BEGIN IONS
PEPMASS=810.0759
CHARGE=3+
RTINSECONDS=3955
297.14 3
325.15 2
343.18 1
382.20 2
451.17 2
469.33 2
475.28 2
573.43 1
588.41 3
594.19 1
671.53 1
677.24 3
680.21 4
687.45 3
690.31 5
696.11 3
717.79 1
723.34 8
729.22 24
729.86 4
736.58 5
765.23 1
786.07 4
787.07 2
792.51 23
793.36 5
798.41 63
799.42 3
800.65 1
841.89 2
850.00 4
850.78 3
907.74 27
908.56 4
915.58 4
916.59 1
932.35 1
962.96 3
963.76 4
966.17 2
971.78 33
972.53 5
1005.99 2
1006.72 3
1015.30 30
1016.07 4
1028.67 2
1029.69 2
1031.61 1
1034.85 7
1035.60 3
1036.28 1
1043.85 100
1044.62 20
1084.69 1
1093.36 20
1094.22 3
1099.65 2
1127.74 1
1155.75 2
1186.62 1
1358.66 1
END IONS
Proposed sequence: ENVGSQDQVITAFGGFNKIEFK
Confidence: 0.90
Precursor error: -0.5 ppm; Matched intensity: 53%; Backbone bonds with an ion: 9 of 21; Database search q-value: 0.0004; Observed mass: 2427.206 Da; Stretches of unproven order: E1-N2, T11-K22
Assigned peaks: y19^2 = 1043.85; y17^2 = 971.78; y18^2 = 1015.30; y16^2 = 907.74; y20^3 = 729.22; y20^2 = 1093.36; y13^2 = 736.58; y12^2 = 680.21; y15^2 = 850.00; y14^2 = 786.07; y18^3 = 677.24; b3-H2O = 325.15; b4-H2O = 382.20

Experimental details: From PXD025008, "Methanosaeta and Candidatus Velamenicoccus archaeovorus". The sample: run type: fraction series; organism: Methanosaeta and Candidatus Velamenicoccus archaeovorus (enrichment culture); material: cells; medium: methanogenic medium with limonene as carbon source; extract: 10 000 S pellet (10kS cells); fraction: gel slice 01. Enzyme: trypsin. How were the spectra acquired? On LTQ Orbitrap Velos, using CID. Fragments were measured at unit resolution, so match them within 0.5 m/z.